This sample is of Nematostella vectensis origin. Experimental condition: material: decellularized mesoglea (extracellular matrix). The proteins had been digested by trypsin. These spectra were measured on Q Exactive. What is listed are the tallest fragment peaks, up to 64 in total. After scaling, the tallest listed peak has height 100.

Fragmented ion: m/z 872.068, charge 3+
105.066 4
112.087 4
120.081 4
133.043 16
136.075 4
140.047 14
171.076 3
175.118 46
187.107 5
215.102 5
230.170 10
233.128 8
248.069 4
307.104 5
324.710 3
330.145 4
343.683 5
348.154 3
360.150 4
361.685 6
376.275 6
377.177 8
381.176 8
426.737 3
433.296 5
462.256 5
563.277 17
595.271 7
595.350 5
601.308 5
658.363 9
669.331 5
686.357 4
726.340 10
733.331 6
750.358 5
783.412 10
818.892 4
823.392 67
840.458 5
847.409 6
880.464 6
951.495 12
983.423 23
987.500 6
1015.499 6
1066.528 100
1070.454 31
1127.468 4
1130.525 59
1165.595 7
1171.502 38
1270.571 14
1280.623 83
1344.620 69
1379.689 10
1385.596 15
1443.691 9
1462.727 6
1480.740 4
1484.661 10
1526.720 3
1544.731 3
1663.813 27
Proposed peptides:
1. (+229.16)-RGM(+15.99)C(+57.02)PPADVDVTSC(+57.02)PYSVSDR (99%)
Formula: C104[13C]4H173N30[15N]O38S3; Matched intensity: 84%; Bonds covered: 14 of 20; Order taken from the database: R1-C4, P6-A7, S17-V18, S19-D20
Fragment matches:
105.066 4 unknown
112.087 4 immonium R-NH3
120.081 4 unknown
133.043 16 immonium C(cam)
136.075 4 immonium Y
140.047 14 unknown
171.076 3 unknown
175.118 46 y1+
187.107 5 int SV
215.102 5 int DV
230.170 10 intact tag
233.128 8 unknown
248.069 4 int SC(+57.02)
307.104 5 unknown
324.710 3 unknown
330.145 4 int PYS-H2O
343.683 5 unknown
348.154 3 int PYS
360.150 4 y3-NH3+
361.685 6 unknown
376.275 6 unknown
377.177 8 y3+
381.176 8 int PPAD
426.737 3 unknown
433.296 5 unknown
462.256 5 unknown
563.277 17 y5+
595.271 7 int PPADVD
595.350 5 unknown
601.308 5 unknown
658.363 9 unknown
669.331 5 unknown
686.357 4 b4-CH4SO+
726.340 10 y6+
733.331 6 b4-NH3+
750.358 5 b4+
783.412 10 b5-CH4SO+
818.892 4 unknown
823.392 67 y7+
840.458 5 unknown
847.409 6 b5+
880.464 6 b6-CH4SO+
951.495 12 b7-CH4SO+
983.423 23 y8+
987.500 6 a7+
1015.499 6 b7+
1066.528 100 b8-CH4SO+
1070.454 31 y9+
1127.468 4 unknown
1130.525 59 b8+
1165.595 7 b9-CH4SO+
1171.502 38 y10+
1270.571 14 y11+
1280.623 83 b10-CH4SO+
1344.620 69 b10+
1379.689 10 b11-CH4SO+
1385.596 15 y12+
1443.691 9 b11+
1462.727 6 unknown
1480.740 4 b12-CH4SO+
1484.661 10 y13+
1526.720 3 b12-H2O+
1544.731 3 b12+
1663.813 27 unknown